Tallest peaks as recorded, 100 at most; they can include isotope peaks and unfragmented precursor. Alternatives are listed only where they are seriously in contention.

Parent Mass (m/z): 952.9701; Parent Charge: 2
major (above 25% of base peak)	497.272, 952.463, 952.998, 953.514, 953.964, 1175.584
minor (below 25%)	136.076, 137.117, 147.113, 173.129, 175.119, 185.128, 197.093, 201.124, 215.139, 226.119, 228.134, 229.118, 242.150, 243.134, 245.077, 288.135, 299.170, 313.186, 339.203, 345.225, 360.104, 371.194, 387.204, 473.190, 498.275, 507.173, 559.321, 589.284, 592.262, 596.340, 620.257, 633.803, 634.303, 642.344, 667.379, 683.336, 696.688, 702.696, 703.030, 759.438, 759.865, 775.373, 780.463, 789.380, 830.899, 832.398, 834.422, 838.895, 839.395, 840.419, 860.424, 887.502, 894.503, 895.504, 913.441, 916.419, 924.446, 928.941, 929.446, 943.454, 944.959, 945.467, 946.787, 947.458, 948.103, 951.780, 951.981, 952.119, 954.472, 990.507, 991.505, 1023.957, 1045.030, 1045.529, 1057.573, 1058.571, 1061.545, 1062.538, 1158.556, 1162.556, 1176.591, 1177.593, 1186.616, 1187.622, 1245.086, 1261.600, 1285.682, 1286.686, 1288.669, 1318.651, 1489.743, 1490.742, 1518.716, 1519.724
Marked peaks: 136.076 imm Y, 185.128 y1, 299.170 y2, 360.104 internal DDE, 473.190 internal DDEI, 497.272 y4, 498.275 y4 M+1, 507.173 b4, 592.262 a5, 596.340 y5, 620.257 b5, 667.379 y6, 780.463 y7, 894.503 y8, 895.504 y8 M+1, 1057.573 y9, 1058.571 y9 M+1, 1186.616 y10, 1187.622 y10 M+1, 1285.682 y11, 1286.686 y11 M+1
Top hit: FDDEIVEYNIAVPTNR[Label:13C(6)15N(4)]
Chance of being right: 99%
Alternative assignments: none close
Formula: C78[13C]6H127N17[15N]4O29; Mass error: +3.4 ppm; Explained intensity: 28%; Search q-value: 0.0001; Protein match: GH01794p (Rcd5, Q9VZJ3); Protein positions: 102-117; Residues whose order the peaks leave open: F1-E4, P13-T14

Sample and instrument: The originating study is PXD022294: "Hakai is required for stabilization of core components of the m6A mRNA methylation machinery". The sample comes from Drosophila melanogaster. Experimental condition: strain: S2R+; material: cells; silac mix: Hakai knockdown (heavy) vs lacZ control knockdown (light), forward. The enzyme used for digestion was trypsin. Instrument = Q Exactive Plus; fragmentation = HCD.